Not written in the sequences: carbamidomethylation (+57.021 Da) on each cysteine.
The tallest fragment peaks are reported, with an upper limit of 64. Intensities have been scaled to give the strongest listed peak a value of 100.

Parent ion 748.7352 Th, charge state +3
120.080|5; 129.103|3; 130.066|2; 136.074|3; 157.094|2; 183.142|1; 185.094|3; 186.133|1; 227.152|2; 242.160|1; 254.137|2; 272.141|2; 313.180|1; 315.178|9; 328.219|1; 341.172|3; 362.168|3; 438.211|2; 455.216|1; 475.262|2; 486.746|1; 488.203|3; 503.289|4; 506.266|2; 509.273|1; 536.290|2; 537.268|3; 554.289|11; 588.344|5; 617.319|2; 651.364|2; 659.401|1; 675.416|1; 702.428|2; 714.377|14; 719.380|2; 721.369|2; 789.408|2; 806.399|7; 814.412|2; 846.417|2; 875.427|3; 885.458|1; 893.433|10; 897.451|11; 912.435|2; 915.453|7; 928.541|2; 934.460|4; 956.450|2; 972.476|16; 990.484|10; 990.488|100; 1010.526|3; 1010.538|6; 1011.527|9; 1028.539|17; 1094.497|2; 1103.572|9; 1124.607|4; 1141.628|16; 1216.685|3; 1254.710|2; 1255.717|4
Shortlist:
* SGPVNVPYTLLLPSSSEGLTGR (confidence 0.99)
PTMs: none
Chemical formula: C99H162N26O33
Matched intensity: 46%
Bond coverage: 11 of 21
Order taken from the database: S1-N5, P7-Y8, S16-E17, G18-R22
Identified fragments:
120.080|5 (n/a); 129.103|3 (n/a); 130.066|2 (n/a); 136.074|3 (imm(Y)); 157.094|2 (n/a); 183.142|1 (n/a); 185.094|3 (n/a); 186.133|1 (n/a); 227.152|2 (n/a); 242.160|1 (n/a); 254.137|2 (n/a); 272.141|2 (n/a); 313.180|1 (n/a); 315.178|9 (y3-H2O); 328.219|1 (n/a); 341.172|3 (n/a); 362.168|3 (internal PYT); 438.211|2 (y9-H2O²⁺); 455.216|1 (b5); 475.262|2 (n/a); 486.746|1 (y10-H2O²⁺); 488.203|3 (n/a); 503.289|4 (y5); 506.266|2 (n/a); 509.273|1 (n/a); 536.290|2 (b6-H2O); 537.268|3 (b6-NH3); 554.289|11 (b6); 588.344|5 (n/a); 617.319|2 (n/a); 651.364|2 (n/a); 659.401|1 (n/a); 675.416|1 (n/a); 702.428|2 (n/a); 714.377|14 (n/a); 719.380|2 (y7); 721.369|2 (n/a); 789.408|2 (n/a); 806.399|7 (y8); 814.412|2 (b8); 846.417|2 (n/a); 875.427|3 (y9-H2O); 885.458|1 (n/a); 893.433|10 (y9); 897.451|11 (b9-H2O); 912.435|2 (n/a); 915.453|7 (b9); 928.541|2 (n/a); 934.460|4 (n/a); 956.450|2 (n/a); 972.476|16 (y10-H2O); 990.484|10 (y10); 990.488|100 (n/a); 1010.526|3 (b10-H2O); 1010.538|6 (n/a); 1011.527|9 (b10-NH3); 1028.539|17 (b10); 1094.497|2 (n/a); 1103.572|9 (y11); 1124.607|4 (b11-NH3); 1141.628|16 (b11); 1216.685|3 (n/a); 1254.710|2 (b12); 1255.717|4 (n/a)

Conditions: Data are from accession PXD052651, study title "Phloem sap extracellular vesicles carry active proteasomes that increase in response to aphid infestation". Organism: Cucumis melo var. momordica. Sample conditions: material: phloem sap extracellular vesicles. Proteolysis: trypsin. Data acquired on TripleTOF 5600.